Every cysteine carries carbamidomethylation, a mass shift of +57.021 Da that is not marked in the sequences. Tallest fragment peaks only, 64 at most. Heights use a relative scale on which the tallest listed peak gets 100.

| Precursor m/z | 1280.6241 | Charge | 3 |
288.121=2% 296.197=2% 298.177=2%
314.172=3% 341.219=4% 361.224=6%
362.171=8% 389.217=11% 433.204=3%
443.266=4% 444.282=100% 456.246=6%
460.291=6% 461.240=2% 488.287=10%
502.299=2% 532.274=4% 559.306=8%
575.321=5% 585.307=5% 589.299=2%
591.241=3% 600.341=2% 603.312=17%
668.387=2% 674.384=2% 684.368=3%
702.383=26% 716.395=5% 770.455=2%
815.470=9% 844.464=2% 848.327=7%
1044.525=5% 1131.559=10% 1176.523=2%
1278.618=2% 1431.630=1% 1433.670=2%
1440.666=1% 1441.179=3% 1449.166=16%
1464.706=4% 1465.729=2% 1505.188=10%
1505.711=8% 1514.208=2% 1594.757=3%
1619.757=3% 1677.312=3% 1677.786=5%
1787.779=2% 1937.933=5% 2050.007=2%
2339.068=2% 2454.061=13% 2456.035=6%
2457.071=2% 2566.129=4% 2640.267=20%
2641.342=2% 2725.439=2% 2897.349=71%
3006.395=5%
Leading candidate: GLAFVDVLQPCPTYNDINTKEWFSGSNNIDPVTK (0.90)
Calculated monoisotopic mass: 3838.8512 Da
Backbone bonds with an ion: 14 of 33
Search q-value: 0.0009
Protein match: 2:oxoacid-ferredoxin oxidoreductase, beta subunit (NVIE_029490, A0A060HW13)
Position in protein: 190-223
Organism: Nitrososphaera viennensis
Neutral mass: 3838.850 Da
Residues the ladder does not order: G1-F4, P10-C11, P12-D16, I17-E21, G25-I29, P31-K34
Interpreted peaks:
  298.177 internal PVT
  314.172 internal VDV
  341.219 internal VLQ
  361.224 a4
  362.171 internal FVD
  389.217 b4
  433.204 internal AFVD
  444.282 y4
  456.246 internal DVLQ
  460.291 a5
  461.240 internal FVDV
  488.287 b5
  559.306 y5
  575.321 a6
  585.307 b6-H2O
  591.241 internal PTYND
  603.312 b6
  674.384 a7
  684.368 b7-H2O
  702.383 b7
  815.470 b8
  1044.525 y10
  1131.559 y11
  1278.618 y12
  1440.666 y25-NH3²⁺
  1441.179 y25-NH3²⁺ M+1
  1449.166 y25²⁺
  1464.706 y13
  2050.007 y18
  2640.267 y23
  2897.349 y25

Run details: Organism of origin: Nitrososphaera viennensis EN76. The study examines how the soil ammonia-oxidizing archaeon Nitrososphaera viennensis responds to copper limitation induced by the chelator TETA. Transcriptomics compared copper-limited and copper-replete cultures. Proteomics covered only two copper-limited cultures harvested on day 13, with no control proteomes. Experimental condition: strain: EN76; material: cells; treatment: copper limitation (TETA chelator); time: 13 days; extract: TRIzol protein extract. Proteins were proteolysed with trypsin. Instrument of acquisition: Q Exactive Plus. Processing: isotope clusters collapsed and converted to charge 1; other peaks left as measured.